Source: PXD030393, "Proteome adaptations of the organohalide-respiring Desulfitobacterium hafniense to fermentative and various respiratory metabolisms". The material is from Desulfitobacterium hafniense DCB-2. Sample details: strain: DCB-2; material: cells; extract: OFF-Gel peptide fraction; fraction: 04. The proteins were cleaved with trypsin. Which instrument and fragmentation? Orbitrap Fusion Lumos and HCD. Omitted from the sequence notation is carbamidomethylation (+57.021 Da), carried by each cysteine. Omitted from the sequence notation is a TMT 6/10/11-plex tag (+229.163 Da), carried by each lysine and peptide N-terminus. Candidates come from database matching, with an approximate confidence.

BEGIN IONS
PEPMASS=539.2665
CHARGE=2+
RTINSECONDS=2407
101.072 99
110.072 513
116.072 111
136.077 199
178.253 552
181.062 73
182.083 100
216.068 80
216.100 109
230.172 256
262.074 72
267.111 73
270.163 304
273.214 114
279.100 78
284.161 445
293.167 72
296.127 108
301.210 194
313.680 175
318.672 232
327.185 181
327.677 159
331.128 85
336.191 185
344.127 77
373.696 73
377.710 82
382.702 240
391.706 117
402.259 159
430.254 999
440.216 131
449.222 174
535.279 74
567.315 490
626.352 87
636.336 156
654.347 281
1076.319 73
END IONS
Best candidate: AEHSQNY, 99%
Mods: only the fixed ones; Elemental formula: C43[13C]4H69N12[15N]O16; Calculated mass: 1076.5090 Da; Share of listed intensity explained: 63%; Bonds covered: 6 of 6; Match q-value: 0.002; From protein: PEP-utilising protein mobile region (Dhaf_4241, B8FUH8); Location: 397-403; Measured neutral mass: 1076.518 Da; Residues whose order the peaks leave open: none
Fragment assignments:
y1 182.083
y2 296.127
b1 301.210
b2 430.254
b3 567.315
b4 654.347
b4^2+ 327.677
b5^2+ 391.706
y2-NH3 279.100
b4-H2O 636.336
b4-H2O^2+ 318.672
b5-H2O^2+ 382.702
b6-NH3^2+ 440.216
a1 273.214
a2 402.259
a4 626.352
int. SQ 216.100
int. EH 267.111
imm Q 101.072
imm H 110.072
imm Y 136.077
cleaved tag 230.172